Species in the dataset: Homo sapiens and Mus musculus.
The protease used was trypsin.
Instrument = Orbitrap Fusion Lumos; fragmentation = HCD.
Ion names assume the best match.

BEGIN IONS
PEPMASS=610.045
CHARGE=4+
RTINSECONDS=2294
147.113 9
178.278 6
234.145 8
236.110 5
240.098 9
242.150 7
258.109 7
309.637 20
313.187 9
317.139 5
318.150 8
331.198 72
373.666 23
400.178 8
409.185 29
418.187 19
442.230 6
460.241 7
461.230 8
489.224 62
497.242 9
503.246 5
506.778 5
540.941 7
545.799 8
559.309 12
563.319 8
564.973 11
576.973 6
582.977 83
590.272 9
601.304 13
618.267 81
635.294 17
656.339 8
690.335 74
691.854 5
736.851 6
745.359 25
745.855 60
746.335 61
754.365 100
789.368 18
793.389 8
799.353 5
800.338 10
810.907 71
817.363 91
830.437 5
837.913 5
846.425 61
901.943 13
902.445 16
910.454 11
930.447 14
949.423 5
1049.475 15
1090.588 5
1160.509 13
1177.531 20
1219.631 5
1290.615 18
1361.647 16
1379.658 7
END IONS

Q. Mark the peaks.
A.
147.11 → y1
234.15 → y2
331.20 → y3
460.24 → y4
559.31 → y5
830.44 → y7
1090.59 → y9
545.80 → y9++
1219.63 → y10
1379.66 → y11
690.34 → y11++
754.37 → y12++
503.25 → y12+++
810.91 → y13++
540.94 → y13+++
846.43 → y14++
910.45 → y15++
317.14 → b2
418.19 → b3
489.22 → b4
618.27 → b5
309.64 → b5++
373.67 → b6++
817.36 → b7
409.19 → b7++
930.45 → b8
313.19 → y3-H2O
442.23 → y4-H2O
1361.65 → y11-H2O
745.36 → y12-H2O++
745.86 → y12-NH3++
837.91 → y14-NH3++
901.94 → y15-NH3++
400.18 → b3-H2O
236.11 → b4-H2O++
799.35 → b7-H2O
800.34 → b7-NH3
461.23 → a4
590.27 → a5
789.37 → a7
240.10 → internal EQ-H2O
242.15 → internal LQ
258.11 → internal EQ
902.45 → y15-NH3++ M+1

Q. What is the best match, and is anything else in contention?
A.
1) RC[Carbamidomethyl]TAEQALQC[Carbamidomethyl]EFLRDVEPSK: 99%

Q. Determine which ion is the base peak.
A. The peak at m/z 754.365 belongs to y12++, i.e. the last 12 residues (QCEFLRDVEPSK), charge 2+.

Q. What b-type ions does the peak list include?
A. b2, b3, b4, b5, b6, b7 and b8.

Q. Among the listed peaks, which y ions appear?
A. y1, y2, y3, y4, y5, y7, y9, y10, y11, y12, y13, y14 and y15.